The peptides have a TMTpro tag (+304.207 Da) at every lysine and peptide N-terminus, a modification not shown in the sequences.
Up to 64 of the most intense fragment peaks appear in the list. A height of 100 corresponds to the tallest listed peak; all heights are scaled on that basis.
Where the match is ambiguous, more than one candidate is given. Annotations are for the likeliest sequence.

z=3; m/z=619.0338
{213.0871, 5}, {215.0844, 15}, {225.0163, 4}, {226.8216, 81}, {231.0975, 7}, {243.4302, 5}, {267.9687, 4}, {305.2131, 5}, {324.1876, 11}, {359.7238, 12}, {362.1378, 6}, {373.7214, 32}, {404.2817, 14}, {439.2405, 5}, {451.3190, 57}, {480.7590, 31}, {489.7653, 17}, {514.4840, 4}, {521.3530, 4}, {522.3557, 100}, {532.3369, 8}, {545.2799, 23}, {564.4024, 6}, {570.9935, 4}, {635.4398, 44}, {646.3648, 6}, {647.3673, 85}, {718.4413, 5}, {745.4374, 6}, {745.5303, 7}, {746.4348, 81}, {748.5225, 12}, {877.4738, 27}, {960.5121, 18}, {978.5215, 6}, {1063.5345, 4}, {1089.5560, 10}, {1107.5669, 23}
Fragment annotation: internal TE-H2O = 213.0871, internal TE = 231.0975, whole tag = 305.2131, internal MTE = 362.1378, b1+ = 404.2817, y1+ = 451.3190, y2+ = 522.3557, b2+ = 532.3369, y3+ = 635.4398, b3+ = 647.3673, a4+ = 718.4413, b4+ = 746.4348, y4+ = 748.5225, b5+ = 877.4738, b6-H2O+ = 960.5121, b6+ = 978.5215, b7-H2O+ = 1089.5560, b7+ = 1107.5669
Likeliest peptide: VQDVMTELIAK
Match confidence: confident
Modifications: only the fixed ones | Calculated monoisotopic mass: 1854.0782 Da | Precursor mass error: +0.8 ppm | Share of listed intensity explained: 65% | Protein match: Uncharacterized protein (Bd1270, Q6MNI4) | Position in protein: 54-64 | Species: Bdellovibrio bacteriovorus | Residues whose order the peaks leave open: none

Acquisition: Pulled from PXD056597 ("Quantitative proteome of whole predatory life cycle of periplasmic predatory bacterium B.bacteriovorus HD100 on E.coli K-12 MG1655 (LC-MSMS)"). Derived from Bdellovibrio bacteriovorus HD100. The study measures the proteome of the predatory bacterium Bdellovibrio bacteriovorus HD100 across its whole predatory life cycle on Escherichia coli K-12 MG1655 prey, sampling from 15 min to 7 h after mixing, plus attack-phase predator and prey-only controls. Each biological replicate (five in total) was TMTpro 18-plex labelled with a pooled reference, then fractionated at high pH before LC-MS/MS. The sample: strain: HD100 and K-12 MG1655; material: cell pellet; genotype: wild type; medium: Ca/HEPES buffer. Proteins were proteolysed with trypsin. Analysis was carried out on Orbitrap Fusion Lumos.